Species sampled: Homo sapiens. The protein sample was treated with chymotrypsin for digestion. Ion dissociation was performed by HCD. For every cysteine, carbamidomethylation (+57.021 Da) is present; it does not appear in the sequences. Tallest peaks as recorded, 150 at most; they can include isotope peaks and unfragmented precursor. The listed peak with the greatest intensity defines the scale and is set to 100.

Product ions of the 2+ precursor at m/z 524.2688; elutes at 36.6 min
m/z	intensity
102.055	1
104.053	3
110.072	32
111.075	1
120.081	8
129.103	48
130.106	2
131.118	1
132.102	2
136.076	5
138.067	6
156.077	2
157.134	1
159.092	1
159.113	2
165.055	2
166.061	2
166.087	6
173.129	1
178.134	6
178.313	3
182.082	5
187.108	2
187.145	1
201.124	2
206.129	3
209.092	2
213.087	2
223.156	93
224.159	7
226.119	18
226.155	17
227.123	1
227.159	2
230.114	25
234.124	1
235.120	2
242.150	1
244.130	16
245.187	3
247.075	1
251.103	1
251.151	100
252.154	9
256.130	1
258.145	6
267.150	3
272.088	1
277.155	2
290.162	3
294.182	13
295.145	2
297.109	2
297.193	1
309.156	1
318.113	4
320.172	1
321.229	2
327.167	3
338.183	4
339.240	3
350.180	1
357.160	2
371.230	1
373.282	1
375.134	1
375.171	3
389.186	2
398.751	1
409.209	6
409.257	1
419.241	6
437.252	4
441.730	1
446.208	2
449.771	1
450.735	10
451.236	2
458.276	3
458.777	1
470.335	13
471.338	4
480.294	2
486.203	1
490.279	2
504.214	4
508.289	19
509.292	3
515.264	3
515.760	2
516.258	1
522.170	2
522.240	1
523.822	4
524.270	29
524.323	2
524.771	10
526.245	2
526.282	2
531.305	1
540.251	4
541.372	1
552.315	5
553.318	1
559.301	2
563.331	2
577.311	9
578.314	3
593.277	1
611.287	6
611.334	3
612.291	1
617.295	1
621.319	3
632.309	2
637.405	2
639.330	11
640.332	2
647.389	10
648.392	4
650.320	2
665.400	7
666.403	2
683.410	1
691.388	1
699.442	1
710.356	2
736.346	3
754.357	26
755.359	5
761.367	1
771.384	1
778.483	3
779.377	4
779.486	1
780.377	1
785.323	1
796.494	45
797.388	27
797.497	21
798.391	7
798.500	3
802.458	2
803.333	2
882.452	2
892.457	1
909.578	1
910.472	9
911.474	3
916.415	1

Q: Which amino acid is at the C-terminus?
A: Phenylalanine, symbol F.

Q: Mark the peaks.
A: 104.053 (imm. M); 110.072 (imm. H); 111.075 (imm. H+i); 120.081 (imm. F); 159.113 (int SV-28); 166.087 (y_1); 173.129 (int IS-28); 187.108 (int SV); 201.124 (int IS); 223.156 (a_2); 224.159 (a_2+i); 244.130 (int DK); 247.075 (int MD); 251.151 (b_2); 252.154 (b_2+i); 258.145 (int SVA); 277.155 (y_2-17); 294.182 (y_2); 318.113 (int AMD); 320.172 (b_6^2); 338.183 (b_3); 371.230 (int ISVA); 375.171 (int MDK); 389.186 (int SVAM); 409.209 (y_3); 409.257 (a_4); 419.241 (b_4-18); 437.252 (b_4); 441.730 (b_8^2); 446.208 (int AMDK); 480.294 (a_5); 490.279 (b_5-18); 508.289 (b_5); 509.292 (b_5+i); 515.264 (p-18^2); 522.240 (y_4-18); 524.270 (p^2); 524.771 (p^2+i); 540.251 (y_4); 593.277 (y_5-18); 611.287 (y_5); 611.334 (a_6); 612.291 (y_5+i); 621.319 (b_6-18); 639.330 (b_6); 640.332 (b_6+i); 710.356 (y_6); 736.346 (b_7-18); 754.357 (b_7); 755.359 (b_7+i); 779.377 (y_7-18); 780.377 (y_7-18+i); 797.388 (y_7); 798.391 (y_7+i); 882.452 (b_8); 892.457 (y_8-18); 910.472 (y_8); 911.474 (y_8+i)

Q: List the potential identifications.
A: HISVAMDKF [almost certain]

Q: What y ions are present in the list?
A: y1, y2, y3, y4, y5, y6, y7 and y8.

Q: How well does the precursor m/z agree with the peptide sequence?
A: Theoretical m/z 524.2682; mass error +1.1 ppm.

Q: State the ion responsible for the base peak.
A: m/z 251.151: b_2, the first 2 residues (HI), charge 1+.

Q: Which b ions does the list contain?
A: b2, b3, b4, b5, b6, b7 and b8.